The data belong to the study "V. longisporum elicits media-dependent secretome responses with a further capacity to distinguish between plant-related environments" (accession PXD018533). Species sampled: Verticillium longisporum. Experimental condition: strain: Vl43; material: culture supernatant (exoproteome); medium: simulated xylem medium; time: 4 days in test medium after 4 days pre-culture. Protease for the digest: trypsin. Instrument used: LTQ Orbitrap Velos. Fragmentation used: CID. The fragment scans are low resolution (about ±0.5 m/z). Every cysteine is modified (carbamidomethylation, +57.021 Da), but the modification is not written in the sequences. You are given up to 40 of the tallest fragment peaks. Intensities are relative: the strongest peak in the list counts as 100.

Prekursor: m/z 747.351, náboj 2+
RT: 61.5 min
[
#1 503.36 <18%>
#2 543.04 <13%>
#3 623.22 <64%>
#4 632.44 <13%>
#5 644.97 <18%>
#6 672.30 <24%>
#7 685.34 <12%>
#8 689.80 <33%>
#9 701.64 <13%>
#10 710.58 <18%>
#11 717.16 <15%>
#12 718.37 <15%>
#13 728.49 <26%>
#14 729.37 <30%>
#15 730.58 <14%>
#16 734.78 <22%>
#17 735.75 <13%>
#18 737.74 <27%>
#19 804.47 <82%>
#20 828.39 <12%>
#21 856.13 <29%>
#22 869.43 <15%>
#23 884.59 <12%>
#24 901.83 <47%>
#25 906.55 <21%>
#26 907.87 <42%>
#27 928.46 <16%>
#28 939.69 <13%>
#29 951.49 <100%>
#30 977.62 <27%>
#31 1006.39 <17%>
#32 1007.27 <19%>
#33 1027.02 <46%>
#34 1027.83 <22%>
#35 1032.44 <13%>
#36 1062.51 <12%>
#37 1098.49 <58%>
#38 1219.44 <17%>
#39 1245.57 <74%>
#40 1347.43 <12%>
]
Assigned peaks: 503.36 y(4)+ | 623.22 y(10)++ | 632.44 y(5)+ | 672.30 b(5)-H2O+ or y(6)-NH3+ | 804.47 y(7)+ | 951.49 y(8)+ | 1098.49 y(9)+ | 1219.44 b(10)+ | 1245.57 y(10)+
Leading candidate: TFFFFN[+0.9840]GELDQK (confidence 99%)
Molecular formula: C72H96N14O21
Share of listed intensity explained: 41%
Bond coverage: 7 of 11
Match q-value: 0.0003
Precursor neutral mass: 1492.687 Da
Stretches of unproven order: T1-F2, N6-G7, L9-D10, Q11-K12